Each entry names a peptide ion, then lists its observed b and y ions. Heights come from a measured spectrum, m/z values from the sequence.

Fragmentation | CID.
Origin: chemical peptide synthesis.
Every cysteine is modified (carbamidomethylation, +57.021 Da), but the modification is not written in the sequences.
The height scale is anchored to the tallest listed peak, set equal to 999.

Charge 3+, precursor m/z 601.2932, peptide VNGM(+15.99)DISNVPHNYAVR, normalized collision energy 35
214.119 40 b2
271.140 10 b3
345.224 10 y3
380.198 70 y6 2+
418.175 20 b4
428.725 410 y7 2+
478.259 240 y8 2+
508.288 20 y4
533.202 40 b5
535.281 80 y9 2+
578.797 789 y10 2+
622.331 50 y5
635.339 370 y11 2+
646.286 20 b6
647.796 10 b12 2+
692.852 370 y12 2+
733.319 20 b7
759.390 20 y6
766.370 330 y13 2+
794.880 999 y14 2+
814.380 10 b15 2+
847.361 30 b8
851.902 120 y15 2+
856.442 240 y7
946.430 20 b9
955.511 10 y8

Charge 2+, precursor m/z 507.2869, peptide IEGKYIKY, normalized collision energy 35
182.081 200 y1
214.629 70 b4 2+
243.134 90 b2
296.160 20 b5 2+
310.176 250 y2
386.224 60 y6 2+
416.750 160 b7 2+
423.260 50 y3
428.250 240 b4
450.745 40 y7 2+
586.324 260 y4
591.314 120 b5
704.398 999 b6
771.440 180 y6
832.493 400 b7
900.483 40 y7

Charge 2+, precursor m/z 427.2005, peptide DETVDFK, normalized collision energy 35
147.113 20 y1
245.077 430 b2
294.181 260 y2
346.124 100 b3
409.208 330 y3
445.193 30 b4
508.277 180 y4
560.220 150 b5
609.324 999 y5

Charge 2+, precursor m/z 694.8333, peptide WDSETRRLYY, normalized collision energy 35
345.145 40 y2
385.719 10 y5 2+
436.243 170 y6 2+
466.223 30 b7 2+
522.765 30 b8 2+
544.280 999 y8 2+
601.794 60 y9 2+
604.296 100 b9 2+
614.330 90 y4
775.337 10 b6

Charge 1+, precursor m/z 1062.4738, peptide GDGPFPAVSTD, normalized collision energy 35
421.193 20 y4
474.198 30 b5
571.251 60 b6
589.283 969 y6
642.288 190 b7
736.351 10 y7
741.357 999 b8
828.389 290 b9
833.404 210 y8
890.425 390 y9
929.436 300 b10
1005.452 10 y10